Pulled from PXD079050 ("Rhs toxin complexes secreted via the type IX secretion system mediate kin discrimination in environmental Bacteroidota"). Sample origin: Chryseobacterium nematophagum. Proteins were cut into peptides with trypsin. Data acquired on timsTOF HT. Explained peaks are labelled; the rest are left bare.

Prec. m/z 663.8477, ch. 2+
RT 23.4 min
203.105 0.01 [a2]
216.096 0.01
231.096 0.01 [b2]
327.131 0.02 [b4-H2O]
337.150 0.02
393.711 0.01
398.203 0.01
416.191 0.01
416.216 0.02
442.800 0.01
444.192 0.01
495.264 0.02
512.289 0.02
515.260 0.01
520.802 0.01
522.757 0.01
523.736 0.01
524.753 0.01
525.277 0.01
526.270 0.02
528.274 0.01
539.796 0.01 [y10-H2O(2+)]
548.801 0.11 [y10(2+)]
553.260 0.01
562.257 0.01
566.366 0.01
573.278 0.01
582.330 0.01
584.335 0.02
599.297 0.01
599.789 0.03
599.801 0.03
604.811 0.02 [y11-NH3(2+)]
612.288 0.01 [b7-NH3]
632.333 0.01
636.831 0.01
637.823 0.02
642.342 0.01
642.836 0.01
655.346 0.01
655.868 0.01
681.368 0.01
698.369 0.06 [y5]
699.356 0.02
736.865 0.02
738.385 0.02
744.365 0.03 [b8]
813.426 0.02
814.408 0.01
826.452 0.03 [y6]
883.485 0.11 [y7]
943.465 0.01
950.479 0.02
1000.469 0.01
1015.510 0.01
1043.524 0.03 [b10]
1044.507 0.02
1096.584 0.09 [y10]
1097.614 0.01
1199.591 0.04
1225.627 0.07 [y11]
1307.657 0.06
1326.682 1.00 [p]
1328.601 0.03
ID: TEGGVGKDWLHK
Confidence: 99%
Also possible: none
Modified residues: none
Elemental formula: C59H91N17O18
Theoretical neutral mass: 1325.6728 Da
Cleavages seen: 7 of 11
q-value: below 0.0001
Observed mass: 1325.681 Da